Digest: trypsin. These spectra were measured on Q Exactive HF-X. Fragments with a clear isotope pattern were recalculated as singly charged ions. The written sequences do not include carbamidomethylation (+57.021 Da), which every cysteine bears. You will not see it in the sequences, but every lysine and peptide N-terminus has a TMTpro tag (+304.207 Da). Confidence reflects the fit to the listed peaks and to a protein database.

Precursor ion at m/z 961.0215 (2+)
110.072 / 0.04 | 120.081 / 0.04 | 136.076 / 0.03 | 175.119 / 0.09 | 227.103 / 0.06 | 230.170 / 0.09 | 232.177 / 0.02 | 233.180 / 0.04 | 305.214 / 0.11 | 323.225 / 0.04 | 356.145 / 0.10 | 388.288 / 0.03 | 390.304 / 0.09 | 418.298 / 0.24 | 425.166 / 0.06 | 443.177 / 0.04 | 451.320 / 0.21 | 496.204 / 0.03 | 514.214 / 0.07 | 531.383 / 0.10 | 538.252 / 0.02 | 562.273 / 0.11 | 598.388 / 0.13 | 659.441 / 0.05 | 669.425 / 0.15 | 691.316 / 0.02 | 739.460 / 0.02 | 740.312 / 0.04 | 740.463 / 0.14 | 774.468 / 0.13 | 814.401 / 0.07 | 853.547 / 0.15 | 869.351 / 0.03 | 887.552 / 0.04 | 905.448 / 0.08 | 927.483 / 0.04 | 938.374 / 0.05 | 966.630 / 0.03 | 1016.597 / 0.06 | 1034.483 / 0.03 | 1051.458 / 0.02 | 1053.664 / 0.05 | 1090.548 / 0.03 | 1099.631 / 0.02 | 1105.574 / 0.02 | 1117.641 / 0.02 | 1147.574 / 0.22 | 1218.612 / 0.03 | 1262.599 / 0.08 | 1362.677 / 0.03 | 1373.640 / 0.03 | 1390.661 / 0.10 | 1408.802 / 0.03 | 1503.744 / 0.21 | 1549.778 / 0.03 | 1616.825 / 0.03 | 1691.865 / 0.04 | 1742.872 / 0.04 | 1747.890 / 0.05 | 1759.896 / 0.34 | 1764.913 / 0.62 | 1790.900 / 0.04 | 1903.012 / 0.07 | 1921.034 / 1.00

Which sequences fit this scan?
- IIQDIETIESNWR | 0.99

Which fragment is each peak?
175.119  y1
562.273  y4
691.316  y5
905.448  y7
1034.483  y8
1147.574  y9
1262.599  y10
1390.661  y11
1503.744  y12
418.298  b1
531.383  b2
659.441  b3
774.468  b4
887.552  b5
1016.597  b6
1117.641  b7
1373.640  y11-NH3
1099.631  b7-H2O
390.304  a1
1921.034  parent
305.214  tag ion